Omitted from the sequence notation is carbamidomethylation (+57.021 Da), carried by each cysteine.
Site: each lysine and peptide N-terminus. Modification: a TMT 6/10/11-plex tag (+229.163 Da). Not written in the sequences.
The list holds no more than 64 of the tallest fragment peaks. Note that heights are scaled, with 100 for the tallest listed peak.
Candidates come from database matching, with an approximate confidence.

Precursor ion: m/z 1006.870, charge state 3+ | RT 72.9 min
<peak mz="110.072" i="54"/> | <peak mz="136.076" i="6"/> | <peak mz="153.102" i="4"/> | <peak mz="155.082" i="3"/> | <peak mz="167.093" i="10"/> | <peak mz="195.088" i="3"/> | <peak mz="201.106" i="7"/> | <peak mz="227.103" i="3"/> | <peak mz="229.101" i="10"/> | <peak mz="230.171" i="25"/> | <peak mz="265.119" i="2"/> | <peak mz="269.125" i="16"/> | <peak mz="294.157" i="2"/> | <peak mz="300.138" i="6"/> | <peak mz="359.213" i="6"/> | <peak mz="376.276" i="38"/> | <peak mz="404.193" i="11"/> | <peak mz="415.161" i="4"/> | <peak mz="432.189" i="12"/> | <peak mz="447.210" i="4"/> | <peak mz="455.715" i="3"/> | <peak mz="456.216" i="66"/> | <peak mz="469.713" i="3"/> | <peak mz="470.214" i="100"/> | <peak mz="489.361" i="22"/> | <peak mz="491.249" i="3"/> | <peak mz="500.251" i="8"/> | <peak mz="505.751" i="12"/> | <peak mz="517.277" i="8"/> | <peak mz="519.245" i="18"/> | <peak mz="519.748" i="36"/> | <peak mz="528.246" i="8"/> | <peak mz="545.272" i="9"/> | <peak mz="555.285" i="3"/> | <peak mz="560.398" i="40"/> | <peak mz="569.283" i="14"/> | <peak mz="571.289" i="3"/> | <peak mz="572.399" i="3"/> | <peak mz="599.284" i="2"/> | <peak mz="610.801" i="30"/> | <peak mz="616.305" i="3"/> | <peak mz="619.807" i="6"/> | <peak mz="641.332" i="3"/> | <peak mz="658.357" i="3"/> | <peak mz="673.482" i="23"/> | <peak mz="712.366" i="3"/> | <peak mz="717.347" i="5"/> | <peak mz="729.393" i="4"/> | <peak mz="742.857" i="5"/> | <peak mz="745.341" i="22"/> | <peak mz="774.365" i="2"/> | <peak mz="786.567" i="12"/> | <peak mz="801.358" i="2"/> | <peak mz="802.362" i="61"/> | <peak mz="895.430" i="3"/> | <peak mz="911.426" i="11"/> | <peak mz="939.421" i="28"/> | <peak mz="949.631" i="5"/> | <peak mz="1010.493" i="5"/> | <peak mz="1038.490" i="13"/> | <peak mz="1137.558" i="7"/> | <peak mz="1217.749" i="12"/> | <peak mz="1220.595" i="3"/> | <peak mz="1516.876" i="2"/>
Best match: ECPEGHVVTYTPMAPGNYLIAIK
Estimated probability: 0.99
Formula: C131[13C]8H218N30[15N]2O38S2 | Monoisotopic mass: 3017.5760 Da | Bonds covered: 16 of 22 | Observed mass: 3017.588 Da
Explained peaks:
<peak mz="110.072" i="54"/> "imm H" | <peak mz="136.076" i="6"/> "imm Y" | <peak mz="153.102" i="4"/> "?" | <peak mz="155.082" i="3"/> "internal-PG" | <peak mz="167.093" i="10"/> "internal-GH-CO" | <peak mz="195.088" i="3"/> "internal-GH" | <peak mz="201.106" i="7"/> "internal-PM-CO" | <peak mz="227.103" i="3"/> "internal-PE" | <peak mz="229.101" i="10"/> "internal-PM" | <peak mz="230.171" i="25"/> "whole tag" | <peak mz="265.119" i="2"/> "internal-TY" | <peak mz="269.125" i="16"/> "internal-PGN" | <peak mz="294.157" i="2"/> "internal-GHV" | <peak mz="300.138" i="6"/> "internal-PMA" | <peak mz="359.213" i="6"/> "b1" | <peak mz="376.276" i="38"/> "y1" | <peak mz="404.193" i="11"/> "?" | <peak mz="415.161" i="4"/> "?" | <peak mz="432.189" i="12"/> "internal-PGNY" | <peak mz="447.210" i="4"/> "?" | <peak mz="455.715" i="3"/> "?" | <peak mz="456.216" i="66"/> "?" | <peak mz="469.713" i="3"/> "?" | <peak mz="470.214" i="100"/> "b6++" | <peak mz="489.361" i="22"/> "y2" | <peak mz="491.249" i="3"/> "a2" | <peak mz="500.251" i="8"/> "?" | <peak mz="505.751" i="12"/> "?" | <peak mz="517.277" i="8"/> "?" | <peak mz="519.245" i="18"/> "b2" | <peak mz="519.748" i="36"/> "b7++" | <peak mz="528.246" i="8"/> "?" | <peak mz="545.272" i="9"/> "internal-PGNYL" | <peak mz="555.285" i="3"/> "?" | <peak mz="560.398" i="40"/> "y3" | <peak mz="569.283" i="14"/> "b8++" | <peak mz="571.289" i="3"/> "?" | <peak mz="572.399" i="3"/> "?" | <peak mz="599.284" i="2"/> "?" | <peak mz="610.801" i="30"/> "b9-H2O++" | <peak mz="616.305" i="3"/> "?" | <peak mz="619.807" i="6"/> "b9++" | <peak mz="641.332" i="3"/> "?" | <peak mz="658.357" i="3"/> "internal-PGNYLI" | <peak mz="673.482" i="23"/> "y4" | <peak mz="712.366" i="3"/> "?" | <peak mz="717.347" i="5"/> "a4" | <peak mz="729.393" i="4"/> "?" | <peak mz="742.857" i="5"/> "b11-H2O++" | <peak mz="745.341" i="22"/> "b4" | <peak mz="774.365" i="2"/> "a5" | <peak mz="786.567" i="12"/> "y5" | <peak mz="801.358" i="2"/> "?" | <peak mz="802.362" i="61"/> "b5" | <peak mz="895.430" i="3"/> "?" | <peak mz="911.426" i="11"/> "a6" | <peak mz="939.421" i="28"/> "b6" | <peak mz="949.631" i="5"/> "y6" | <peak mz="1010.493" i="5"/> "a7" | <peak mz="1038.490" i="13"/> "b7" | <peak mz="1137.558" i="7"/> "b8" | <peak mz="1217.749" i="12"/> "y9" | <peak mz="1220.595" i="3"/> "b9-H2O" | <peak mz="1516.876" i="2"/> "y12"

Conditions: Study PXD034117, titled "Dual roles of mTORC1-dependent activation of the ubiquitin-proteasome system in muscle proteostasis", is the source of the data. The biological material was derived from Mus musculus. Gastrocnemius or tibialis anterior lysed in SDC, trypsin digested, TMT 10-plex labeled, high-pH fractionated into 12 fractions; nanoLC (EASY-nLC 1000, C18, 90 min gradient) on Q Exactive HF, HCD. Conditions of this sample: material: skeletal muscle. For digestion, trypsin was used. The instrument in this experiment was Q Exactive HF.